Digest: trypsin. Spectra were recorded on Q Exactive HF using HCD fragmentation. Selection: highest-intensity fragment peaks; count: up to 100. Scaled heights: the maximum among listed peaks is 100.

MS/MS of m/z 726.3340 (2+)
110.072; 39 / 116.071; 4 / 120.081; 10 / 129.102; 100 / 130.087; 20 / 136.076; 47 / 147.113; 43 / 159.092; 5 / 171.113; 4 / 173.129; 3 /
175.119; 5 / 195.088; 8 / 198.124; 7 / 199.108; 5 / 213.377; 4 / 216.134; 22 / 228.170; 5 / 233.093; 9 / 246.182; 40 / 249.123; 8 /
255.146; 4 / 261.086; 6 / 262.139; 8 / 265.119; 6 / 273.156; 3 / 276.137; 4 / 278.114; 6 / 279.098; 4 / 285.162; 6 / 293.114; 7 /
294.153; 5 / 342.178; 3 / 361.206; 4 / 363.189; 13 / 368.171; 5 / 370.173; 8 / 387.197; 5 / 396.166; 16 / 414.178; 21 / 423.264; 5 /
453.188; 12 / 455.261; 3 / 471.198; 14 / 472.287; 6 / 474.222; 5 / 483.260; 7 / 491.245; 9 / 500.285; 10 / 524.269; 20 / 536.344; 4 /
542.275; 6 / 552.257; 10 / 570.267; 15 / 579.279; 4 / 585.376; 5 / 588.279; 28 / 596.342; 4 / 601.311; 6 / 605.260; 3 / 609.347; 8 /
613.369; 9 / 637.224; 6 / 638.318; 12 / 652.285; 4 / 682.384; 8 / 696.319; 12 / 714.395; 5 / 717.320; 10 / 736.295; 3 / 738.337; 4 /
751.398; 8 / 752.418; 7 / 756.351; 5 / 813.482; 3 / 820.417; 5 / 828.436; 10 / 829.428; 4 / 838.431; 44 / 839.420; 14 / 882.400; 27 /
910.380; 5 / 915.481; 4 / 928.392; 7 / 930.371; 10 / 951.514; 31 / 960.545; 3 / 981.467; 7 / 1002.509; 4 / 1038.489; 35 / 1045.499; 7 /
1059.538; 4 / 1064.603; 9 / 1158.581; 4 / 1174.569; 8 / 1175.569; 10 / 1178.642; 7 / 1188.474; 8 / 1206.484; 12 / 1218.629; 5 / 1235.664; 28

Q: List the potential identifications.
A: EFHGVWGDYDVK
Posterior probability: 99%

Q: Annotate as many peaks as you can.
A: immonium H (110.072), immonium F (120.081), y1-H2O+ (129.102), y1-NH3+ (130.087), immonium Y (136.076), y1+ (147.113), immonium W (159.092), HG internal (195.088), y2-H2O+ (228.170), y2+ (246.182), a2+ (249.123), DY internal (279.098), y3+ (361.206), b3-H2O+ (396.166), b3+ (414.178), b4-H2O+ (453.188), b4+ (471.198), y4+ (524.269), a5+ (542.275), b5-H2O+ (552.257), b5+ (570.267), y10++ (588.279), y6+ (696.319), precursor-H2O++ (717.320), b6-H2O+ (738.337), b6+ (756.351), y7+ (882.400), b8-H2O+ (910.380), b8+ (928.392), y8+ (981.467), y9+ (1038.489), b10-H2O+ (1188.474), b10+ (1206.484)
Apparently also in the isolation window: SKGNLISLFQTDK [z=2] - b2+ (216.134), y2+ (262.139), b3+ (273.156), y3+ (363.189), b4+ (387.197), y4+ (491.245), b5+ (500.285), b6+ (613.369), y5+ (638.318), y6+ (751.398), b8+ (813.482), y7+ (838.431), y8+ (951.514), b9+ (960.545), y9+ (1064.603), y10+ (1178.642), y11+ (1235.664)